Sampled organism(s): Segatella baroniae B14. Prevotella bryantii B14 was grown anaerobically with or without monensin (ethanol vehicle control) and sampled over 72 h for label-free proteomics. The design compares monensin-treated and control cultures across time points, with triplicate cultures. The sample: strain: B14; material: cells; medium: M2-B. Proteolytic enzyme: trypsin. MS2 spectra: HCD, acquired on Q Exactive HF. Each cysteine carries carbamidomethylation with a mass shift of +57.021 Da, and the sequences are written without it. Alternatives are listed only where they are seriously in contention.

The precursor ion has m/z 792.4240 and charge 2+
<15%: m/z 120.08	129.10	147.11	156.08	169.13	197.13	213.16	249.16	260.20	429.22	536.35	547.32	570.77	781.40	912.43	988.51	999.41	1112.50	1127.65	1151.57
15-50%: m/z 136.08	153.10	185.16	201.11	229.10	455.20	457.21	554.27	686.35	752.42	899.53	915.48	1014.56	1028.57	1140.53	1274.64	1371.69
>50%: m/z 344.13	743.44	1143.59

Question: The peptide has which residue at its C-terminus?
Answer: Lysine, K.

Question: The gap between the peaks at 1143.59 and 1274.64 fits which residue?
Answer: A difference of 131.05 is observed; it matches methionine (M), residue mass 131.04.

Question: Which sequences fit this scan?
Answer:
#1 VLPMDIYSEYLIK | 0.99

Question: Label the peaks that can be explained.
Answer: 129.10 [y1-H2O], 136.08 [imm(Y)], 147.11 [y1], 185.16 [a2], 201.11 [int PM-CO], 213.16 [b2], 229.10 [int PM], 260.20 [y2], 344.13 [int PMD], 457.21 [int LPMD], 536.35 [y4], 686.35 [y11++], 752.42 [y6], 915.48 [y7], 1028.57 [y8], 1143.59 [y9], 1274.64 [y10], 1371.69 [y11]
Another precursor seems to contribute: GIGSFGSTAPLYVIDGVPVGTTIR (3+), giving 547.32 [y5], 743.44 [y7], 899.53 [y9], 988.51 [b11], 1014.56 [y10]